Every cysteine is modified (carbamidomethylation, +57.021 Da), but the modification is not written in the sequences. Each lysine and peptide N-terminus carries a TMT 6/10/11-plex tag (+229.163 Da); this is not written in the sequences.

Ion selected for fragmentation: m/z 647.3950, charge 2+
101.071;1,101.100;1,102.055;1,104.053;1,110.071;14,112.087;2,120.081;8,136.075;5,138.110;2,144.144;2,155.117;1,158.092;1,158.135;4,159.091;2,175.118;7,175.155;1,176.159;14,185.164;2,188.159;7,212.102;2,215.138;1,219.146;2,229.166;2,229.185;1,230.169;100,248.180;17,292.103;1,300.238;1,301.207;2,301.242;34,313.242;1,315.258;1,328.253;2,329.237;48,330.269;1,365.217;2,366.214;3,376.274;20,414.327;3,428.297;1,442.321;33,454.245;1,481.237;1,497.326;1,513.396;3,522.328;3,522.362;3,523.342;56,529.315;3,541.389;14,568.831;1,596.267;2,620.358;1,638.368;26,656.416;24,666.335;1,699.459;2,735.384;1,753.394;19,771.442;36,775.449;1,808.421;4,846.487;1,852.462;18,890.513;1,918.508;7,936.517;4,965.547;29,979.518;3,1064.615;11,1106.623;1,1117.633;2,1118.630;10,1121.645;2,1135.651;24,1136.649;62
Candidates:
* VLVDDFK | firm
Modifications: only the fixed ones
Precursor mass error: +0.7 ppm
Share of listed intensity explained: 65%
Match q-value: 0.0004
Neutral mass: 1292.775 Da
Matched peaks: 120.081 [Imm-F]; 230.169 [intact tag]; 301.242 [a1]; 329.237 [b1]; 376.274 [y1]; 414.327 [a2]; 442.321 [b2]; 513.396 [a3]; 523.342 [y2]; 541.389 [b3]; 620.358 [y3-H2O]; 638.368 [y3]; 656.416 [b4]; 735.384 [y4-H2O]; 753.394 [y4]; 771.442 [b5]; 852.462 [y5]; 890.513 [a6]; 918.508 [b6]; 965.547 [y6]

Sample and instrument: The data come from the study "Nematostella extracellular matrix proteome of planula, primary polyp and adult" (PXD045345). Taxonomy: Nematostella vectensis. Conditions of this sample: material: decellularized mesoglea (extracellular matrix). Digest: trypsin. For these measurements the instrument was Q Exactive.